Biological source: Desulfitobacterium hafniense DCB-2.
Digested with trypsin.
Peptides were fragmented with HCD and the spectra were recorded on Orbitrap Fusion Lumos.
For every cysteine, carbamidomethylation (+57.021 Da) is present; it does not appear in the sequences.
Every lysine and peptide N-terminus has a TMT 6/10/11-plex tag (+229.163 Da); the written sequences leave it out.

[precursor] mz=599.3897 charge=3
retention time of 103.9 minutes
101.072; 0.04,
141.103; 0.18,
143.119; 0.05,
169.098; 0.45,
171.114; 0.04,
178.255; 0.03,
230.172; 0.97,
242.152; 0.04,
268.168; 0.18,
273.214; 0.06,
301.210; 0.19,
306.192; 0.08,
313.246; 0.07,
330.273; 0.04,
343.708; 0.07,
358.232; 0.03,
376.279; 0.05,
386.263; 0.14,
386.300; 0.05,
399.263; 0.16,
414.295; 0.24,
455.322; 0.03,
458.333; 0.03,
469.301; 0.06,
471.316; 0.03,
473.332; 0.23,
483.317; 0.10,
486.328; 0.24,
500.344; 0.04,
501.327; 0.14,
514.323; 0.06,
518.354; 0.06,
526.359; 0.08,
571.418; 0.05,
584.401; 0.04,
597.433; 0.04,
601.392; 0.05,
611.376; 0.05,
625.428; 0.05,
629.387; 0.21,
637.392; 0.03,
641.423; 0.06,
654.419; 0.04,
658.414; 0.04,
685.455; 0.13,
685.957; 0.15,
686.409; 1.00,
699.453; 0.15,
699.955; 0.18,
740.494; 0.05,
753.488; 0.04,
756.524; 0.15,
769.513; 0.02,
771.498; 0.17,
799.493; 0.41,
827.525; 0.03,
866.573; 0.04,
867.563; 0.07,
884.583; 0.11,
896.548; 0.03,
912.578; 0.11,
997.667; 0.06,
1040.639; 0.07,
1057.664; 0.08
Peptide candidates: {"AISQGLLQKPAVL": "99%"}
Mods: only the fixed ones | Calculated monoisotopic mass: 1795.1337 Da | Mass error: +7.5 ppm | Matched intensity: 81% | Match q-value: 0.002 | Protein match: Citrate lyase alpha chain (Dhaf_4206, B8FTX1) | Position in protein: 139-151 | Observed mass: 1795.147 Da | Order taken from the database: P10-L13
Peaks accounted for:
y4	399.263
y5	756.524
y6	884.583
y7	997.667
b1	301.210
b2	414.295
b3	501.327
b4	629.387
b5	686.409
b6	799.493
b7	912.578
b8	1040.639
b9++	699.453
y6-NH3	867.563
b3-H2O	483.317
b4-H2O	611.376
a1	273.214
a2	386.300
a3	473.332
a4	601.392
a5	658.414
a6	771.498
PA-CO internal	141.103
GL-CO internal	143.119
PA internal	169.098
GL internal	171.114
LQ internal	242.152
PAV internal	268.168
KP internal	455.322
QK-CO internal	458.333
QK internal	486.328
KPA internal	526.359
KPAV internal	625.428
QKPA internal	654.419
immonium Q	101.072
intact tag	230.172
b9++ iso1	699.955